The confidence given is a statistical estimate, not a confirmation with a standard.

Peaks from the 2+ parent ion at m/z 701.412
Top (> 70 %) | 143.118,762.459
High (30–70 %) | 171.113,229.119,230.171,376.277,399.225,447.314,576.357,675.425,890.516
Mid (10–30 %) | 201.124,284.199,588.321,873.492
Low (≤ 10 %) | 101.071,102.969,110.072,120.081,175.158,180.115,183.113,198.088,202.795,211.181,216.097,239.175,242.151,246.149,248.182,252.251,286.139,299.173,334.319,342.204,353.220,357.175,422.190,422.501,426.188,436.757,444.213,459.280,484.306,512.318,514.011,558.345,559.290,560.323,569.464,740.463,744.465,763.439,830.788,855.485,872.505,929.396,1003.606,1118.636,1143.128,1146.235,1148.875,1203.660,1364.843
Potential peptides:
  GILDIQSVEAK[+229.1629] | 99%
Modifications: a TMT 6/10/11-plex tag on K11
Calculated mass: 1400.8078 Da
Share of listed intensity explained: 80%
Bond coverage: 9 of 10
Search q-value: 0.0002
Observed mass: 1400.809 Da
Residues the ladder does not order: G1-I2
Identified fragments: imm. Q at 101.071, a2 at 143.118, b2 at 171.113, internal QS-H2O at 198.088, internal LD-CO at 201.124, internal QS at 216.097, internal LD at 229.119, cleaved tag at 230.171, internal IQ at 242.151, b3 at 284.199, internal ILD at 342.204, internal DIQ at 357.175, y1 at 376.277, b4 at 399.225, y6-H2O 2+ at 436.757, internal DIQS at 444.213, y2 at 447.314, y3-H2O at 558.345, y3 at 576.357, y4 at 675.425, y5 at 762.459, y6-H2O at 872.505, y6-NH3 at 873.492, y6 at 890.516, y7 at 1003.606, y8 at 1118.636

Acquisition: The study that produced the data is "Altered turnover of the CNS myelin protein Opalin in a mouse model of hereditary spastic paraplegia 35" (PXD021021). This one is from Mus musculus. The sample: material: brain myelin; mixed conditions: wild type and FA2H knockout at 6, 13 and 17 months. enzyme=trypsin. Spectra from LTQ Orbitrap Velos. Multiply charged fragments may be listed at their singly charged m/z, since the data were charge-deconvoluted.